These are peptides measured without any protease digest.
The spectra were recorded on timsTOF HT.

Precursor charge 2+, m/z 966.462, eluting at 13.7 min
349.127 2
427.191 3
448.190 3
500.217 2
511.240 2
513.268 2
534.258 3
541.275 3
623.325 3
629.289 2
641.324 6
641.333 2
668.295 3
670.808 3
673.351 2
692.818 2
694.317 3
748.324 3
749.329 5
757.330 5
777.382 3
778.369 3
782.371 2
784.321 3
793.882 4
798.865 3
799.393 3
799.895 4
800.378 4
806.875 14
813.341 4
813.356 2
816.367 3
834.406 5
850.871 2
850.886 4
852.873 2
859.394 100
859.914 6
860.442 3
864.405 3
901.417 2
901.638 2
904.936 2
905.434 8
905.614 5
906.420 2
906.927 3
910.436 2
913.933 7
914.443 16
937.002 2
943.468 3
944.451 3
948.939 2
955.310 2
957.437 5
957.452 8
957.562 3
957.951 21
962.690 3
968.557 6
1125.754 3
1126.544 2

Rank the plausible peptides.
ITPNSGATGNNAGPKSMEVS
Estimated probability: 0.99

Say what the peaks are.
777.382 = y7 | 834.406 = y8 | 905.434 = y9 | 859.394 = y18 2+ | 513.268 = b5 | 641.324 = b7 | 799.393 = b9 | 799.895 = b17 2+ | 864.405 = b18 2+ | 913.933 = b19 2+ | 850.886 = y18-NH3 2+ | 901.417 = y19-NH3 2+ | 623.325 = b7-H2O | 782.371 = b9-NH3 | 904.936 = b19-H2O 2+ | 957.452 = precursor-H2O 2+ | 957.951 = precursor-NH3 2+ | 427.191 = int. PNSGA